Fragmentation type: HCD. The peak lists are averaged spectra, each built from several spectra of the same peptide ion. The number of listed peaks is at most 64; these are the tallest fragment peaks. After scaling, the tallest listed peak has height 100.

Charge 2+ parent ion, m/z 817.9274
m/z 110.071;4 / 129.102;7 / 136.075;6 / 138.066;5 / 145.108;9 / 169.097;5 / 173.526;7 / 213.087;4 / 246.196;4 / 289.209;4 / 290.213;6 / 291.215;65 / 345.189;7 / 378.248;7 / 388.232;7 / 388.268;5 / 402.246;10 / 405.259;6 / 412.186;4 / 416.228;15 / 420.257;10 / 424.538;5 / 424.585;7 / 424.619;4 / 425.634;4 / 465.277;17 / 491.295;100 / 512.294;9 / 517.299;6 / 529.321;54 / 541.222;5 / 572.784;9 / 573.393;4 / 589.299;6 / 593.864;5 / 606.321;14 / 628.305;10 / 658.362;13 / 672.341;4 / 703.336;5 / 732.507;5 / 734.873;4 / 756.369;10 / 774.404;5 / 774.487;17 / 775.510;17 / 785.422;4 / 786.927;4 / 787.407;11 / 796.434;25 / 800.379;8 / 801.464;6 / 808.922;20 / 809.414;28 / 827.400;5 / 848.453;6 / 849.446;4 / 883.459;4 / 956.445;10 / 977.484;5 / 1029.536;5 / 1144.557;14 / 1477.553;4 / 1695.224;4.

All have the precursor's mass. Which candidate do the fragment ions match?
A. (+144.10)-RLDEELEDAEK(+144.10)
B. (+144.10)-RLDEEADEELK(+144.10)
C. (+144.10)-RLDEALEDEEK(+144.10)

Choice A ((+144.10)-RLDEELEDAEK(+144.10)).

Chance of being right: 0.99
Labelled peaks: {"145.108": "tag ion", "291.215": "y1+", "402.246": "y2-H2O+", "420.257": "y2+", "491.295": "y3+", "512.294": "b3-NH3+", "529.321": "b3+", "572.784": "b8++", "589.299": "y4-NH3+", "606.321": "y4+", "658.362": "b4+", "787.407": "b5+", "808.922": "parent-H2O++", "809.414": "parent-NH3++", "848.453": "y6+", "849.446": "y6+ M+1", "883.459": "b6-NH3+", "977.484": "y7+", "1029.536": "b7+", "1144.557": "b8+"}